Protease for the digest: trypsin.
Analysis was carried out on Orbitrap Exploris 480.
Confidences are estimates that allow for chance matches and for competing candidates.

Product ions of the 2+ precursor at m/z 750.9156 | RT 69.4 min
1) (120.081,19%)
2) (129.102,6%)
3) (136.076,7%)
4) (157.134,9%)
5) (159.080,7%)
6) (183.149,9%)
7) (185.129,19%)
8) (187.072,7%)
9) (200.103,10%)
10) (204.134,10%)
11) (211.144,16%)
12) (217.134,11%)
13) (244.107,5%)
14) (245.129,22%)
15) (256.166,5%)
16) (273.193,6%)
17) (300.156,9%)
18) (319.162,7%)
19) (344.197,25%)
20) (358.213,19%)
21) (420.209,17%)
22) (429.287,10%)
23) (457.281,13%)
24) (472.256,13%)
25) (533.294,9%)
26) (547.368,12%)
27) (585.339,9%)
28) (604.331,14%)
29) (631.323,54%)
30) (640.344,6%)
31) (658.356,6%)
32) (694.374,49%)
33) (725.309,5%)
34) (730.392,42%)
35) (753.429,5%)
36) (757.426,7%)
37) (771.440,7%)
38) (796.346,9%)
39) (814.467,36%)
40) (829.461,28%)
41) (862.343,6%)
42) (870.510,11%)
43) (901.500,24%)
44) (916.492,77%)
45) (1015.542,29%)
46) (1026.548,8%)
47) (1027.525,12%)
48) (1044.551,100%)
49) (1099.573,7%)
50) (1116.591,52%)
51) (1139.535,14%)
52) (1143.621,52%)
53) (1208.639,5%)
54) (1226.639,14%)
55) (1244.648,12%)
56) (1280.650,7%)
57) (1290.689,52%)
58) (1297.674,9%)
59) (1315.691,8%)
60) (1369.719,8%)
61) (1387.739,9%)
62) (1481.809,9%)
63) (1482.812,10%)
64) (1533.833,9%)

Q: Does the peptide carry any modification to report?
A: No modification to report.

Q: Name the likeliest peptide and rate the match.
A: IPFVQSVVPMEVR, high

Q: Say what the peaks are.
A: y9 (1044.551), y8 (916.492), y5 (631.323), y11 (1290.689), y10 (1143.621), y12^2 (694.374), y6 (730.392), y7 (829.461), int PFV (344.197), int PF (245.129), Imm-F (120.081), b3 (358.213), b2 (211.144), int PFVQ (472.256), b4 (457.281), y9-NH3 (1027.525), int PF-CO (217.134), b8 (870.510), a4 (429.287), a2 (183.149), b5 (585.339), y12 (1387.739), y9-H2O (1026.548), y12-H2O (1369.719), b7 (771.440), int PFVQSV (658.356), b7-H2O (753.429)

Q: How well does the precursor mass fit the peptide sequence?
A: Calculated m/z: 750.9158; error: -0.2 ppm.